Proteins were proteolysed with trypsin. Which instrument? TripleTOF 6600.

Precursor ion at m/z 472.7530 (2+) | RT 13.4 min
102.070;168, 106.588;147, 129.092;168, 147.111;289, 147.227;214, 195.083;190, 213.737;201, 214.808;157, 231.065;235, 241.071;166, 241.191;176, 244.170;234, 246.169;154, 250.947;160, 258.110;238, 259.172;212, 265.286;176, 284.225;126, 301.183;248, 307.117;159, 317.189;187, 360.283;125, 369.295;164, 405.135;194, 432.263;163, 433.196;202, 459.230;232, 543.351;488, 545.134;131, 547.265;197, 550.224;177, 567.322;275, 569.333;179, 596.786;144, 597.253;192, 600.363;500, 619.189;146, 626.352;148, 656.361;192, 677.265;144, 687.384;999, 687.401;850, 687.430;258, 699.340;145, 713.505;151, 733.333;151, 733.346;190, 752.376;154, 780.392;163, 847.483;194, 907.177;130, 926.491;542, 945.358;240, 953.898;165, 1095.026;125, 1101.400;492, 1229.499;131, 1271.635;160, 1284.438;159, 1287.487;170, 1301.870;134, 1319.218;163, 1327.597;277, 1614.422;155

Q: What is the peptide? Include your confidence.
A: QESGPSLVK
Assignment confidence: 0.98

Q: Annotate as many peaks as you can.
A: 147.111 (y1), 258.110 (b2), 543.351 (y5), 600.363 (y6), 687.401 (y7), 699.340 (b7), 780.392 (b8-18)

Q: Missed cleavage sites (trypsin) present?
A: Zero missed sites.